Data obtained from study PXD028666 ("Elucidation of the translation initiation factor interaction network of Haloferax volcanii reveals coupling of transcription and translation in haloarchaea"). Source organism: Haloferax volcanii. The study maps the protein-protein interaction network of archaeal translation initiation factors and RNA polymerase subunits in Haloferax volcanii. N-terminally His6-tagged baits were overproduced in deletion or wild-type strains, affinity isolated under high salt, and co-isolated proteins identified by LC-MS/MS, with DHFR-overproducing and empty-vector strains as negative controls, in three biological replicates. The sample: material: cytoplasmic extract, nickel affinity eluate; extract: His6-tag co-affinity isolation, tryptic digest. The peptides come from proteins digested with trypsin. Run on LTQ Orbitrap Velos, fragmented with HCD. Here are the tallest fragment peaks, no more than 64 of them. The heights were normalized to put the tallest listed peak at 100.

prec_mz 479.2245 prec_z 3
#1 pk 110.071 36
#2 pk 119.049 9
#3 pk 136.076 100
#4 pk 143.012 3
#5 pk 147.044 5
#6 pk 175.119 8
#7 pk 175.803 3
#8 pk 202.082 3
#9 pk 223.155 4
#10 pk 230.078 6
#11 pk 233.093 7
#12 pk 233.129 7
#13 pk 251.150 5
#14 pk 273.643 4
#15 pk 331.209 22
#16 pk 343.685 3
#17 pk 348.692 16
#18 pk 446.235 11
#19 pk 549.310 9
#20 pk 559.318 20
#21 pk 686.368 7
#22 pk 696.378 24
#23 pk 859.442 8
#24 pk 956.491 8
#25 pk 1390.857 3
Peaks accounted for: imm. H 110.071; imm. Y 136.076; y1 175.119; int NS 202.082; int HL-CO 223.155; int DN 230.078; int HL 251.150; y3 331.209; y6++ 348.692; y4 446.235; y5 559.318; y6 696.378; y7 859.442; y8 956.491
Candidate peptides: {"YDNSPYHLDVGR": "99%"}
Modifications: none
Error: -0.8 ppm
Explained intensity: 82%
Cleavages seen: 7 of 11
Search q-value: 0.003
Order not fixed by the main ion series: Y1-S4, V10-G11